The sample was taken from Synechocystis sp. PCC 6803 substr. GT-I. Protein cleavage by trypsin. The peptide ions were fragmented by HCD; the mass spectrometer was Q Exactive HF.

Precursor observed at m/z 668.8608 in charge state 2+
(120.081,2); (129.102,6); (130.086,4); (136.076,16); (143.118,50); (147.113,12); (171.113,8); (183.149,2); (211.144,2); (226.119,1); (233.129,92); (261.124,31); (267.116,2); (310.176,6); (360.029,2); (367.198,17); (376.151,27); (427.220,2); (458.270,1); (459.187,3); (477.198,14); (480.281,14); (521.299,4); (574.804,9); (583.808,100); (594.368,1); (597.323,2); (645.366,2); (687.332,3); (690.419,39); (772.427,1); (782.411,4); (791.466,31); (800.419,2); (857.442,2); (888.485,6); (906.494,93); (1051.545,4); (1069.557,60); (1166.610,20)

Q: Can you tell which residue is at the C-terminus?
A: The residue is lysine (K).

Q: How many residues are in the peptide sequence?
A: The peptide has 12 residues.

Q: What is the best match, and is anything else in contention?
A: GIPYDTPILGYK, very high

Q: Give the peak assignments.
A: {"129.102": "y1-H2O", "130.086": "y1-NH3", "136.076": "imm Y", "143.118": "a2", "147.113": "y1", "171.113": "b2", "183.149": "IP-CO internal", "211.144": "IP internal", "233.129": "PY-CO internal", "261.124": "PY internal", "310.176": "y2", "367.198": "y3", "376.151": "PYD internal", "427.220": "DTPI internal", "477.198": "PYDT internal", "480.281": "y4", "574.804": "y10-H2O++", "583.808": "y10++", "687.332": "PYDTPI internal", "690.419": "y6", "791.466": "y7", "857.442": "b8", "888.485": "y8-H2O", "906.494": "y8", "1051.545": "y9-H2O", "1069.557": "y9", "1166.610": "y10"}